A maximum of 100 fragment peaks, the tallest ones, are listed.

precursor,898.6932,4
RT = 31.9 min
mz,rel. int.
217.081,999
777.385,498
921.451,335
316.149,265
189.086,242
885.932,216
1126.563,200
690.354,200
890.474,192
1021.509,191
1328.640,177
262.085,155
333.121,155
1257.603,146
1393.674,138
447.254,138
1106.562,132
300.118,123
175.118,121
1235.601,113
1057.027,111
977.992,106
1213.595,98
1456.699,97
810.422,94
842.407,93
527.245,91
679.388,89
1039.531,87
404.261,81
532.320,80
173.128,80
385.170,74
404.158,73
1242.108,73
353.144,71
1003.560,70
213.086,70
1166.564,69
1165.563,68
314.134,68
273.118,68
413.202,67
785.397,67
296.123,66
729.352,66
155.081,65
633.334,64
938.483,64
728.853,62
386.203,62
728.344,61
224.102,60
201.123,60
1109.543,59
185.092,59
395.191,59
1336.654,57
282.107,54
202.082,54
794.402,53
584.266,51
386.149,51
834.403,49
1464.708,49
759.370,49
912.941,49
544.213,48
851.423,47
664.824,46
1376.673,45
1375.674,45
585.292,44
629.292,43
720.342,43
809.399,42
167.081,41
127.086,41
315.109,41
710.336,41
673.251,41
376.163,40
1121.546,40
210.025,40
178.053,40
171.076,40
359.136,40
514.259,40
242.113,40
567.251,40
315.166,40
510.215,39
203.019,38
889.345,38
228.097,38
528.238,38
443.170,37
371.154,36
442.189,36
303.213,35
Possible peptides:
  SEVPDSLNGPLGPSEASIASNLQAMSTQMFQTKR	99%
Mods: none
Chemical formula: C151H247N43O54S2
Calculated mass: 3590.7345 Da
Explained intensity: 65%
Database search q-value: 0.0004
Order taken from the database: S1-E2, D5-L7, G9-L11, P13-S14, S20-N21
Interpreted peaks: 127.086 int(GP-CO), 155.081 int(GP), 167.081 int(PS-H2O), 173.128 int(SL-CO), 175.118 y1, 185.092 int(PS), 189.086 a2, 201.123 int(SL), 202.082 int(SN), 213.086 int(PD), 217.081 b2, 224.102 int(GPS-H2O), 242.113 int(GPS), 273.118 int(ASN), 282.107 int(PDS-H2O), 296.123 int(PSE-H2O), 300.118 int(PDS), 303.213 y2, 314.134 int(PSE), 315.166 int(SLN), 316.149 b3, 371.154 int(GPSE), 385.170 int(PSEA), 386.203 int(IASN), 395.191 b4-H2O, 404.261 y3, 413.202 b4, 510.215 b5-H2O, 527.245 int(PDSLN), 532.320 y4, 584.266 int(PDSLNG), 664.824 y11 2+, 679.388 y5, 710.336 b7-H2O, 720.342 y12-NH3 2+, 728.344 b7, 728.853 y12 2+, 729.352 y12 2+ isotope, 785.397 y13 2+, 809.399 y22 3+, 810.422 y6, 885.932 y15 2+, 912.941 y16-NH3 2+, 921.451 y16 2+, 938.483 y7, 977.992 y17 2+, 1021.509 y18 2+, 1039.531 y8, 1057.027 y19 2+, 1109.543 b11, 1121.546 y20 2+, 1126.563 y9, 1166.564 b12, 1213.595 y22 2+, 1242.108 y23 2+, 1257.603 y10, 1328.640 y11, 1375.674 y26 2+, 1456.699 y12

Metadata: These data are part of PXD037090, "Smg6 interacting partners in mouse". organism=Mus musculus. The sample: material: testis lysate; treatment: immunoprecipitation with anti-SMG7. Digestion: trypsin. The mass spectrometer used was LTQ Orbitrap Elite, with HCD as the fragmentation method.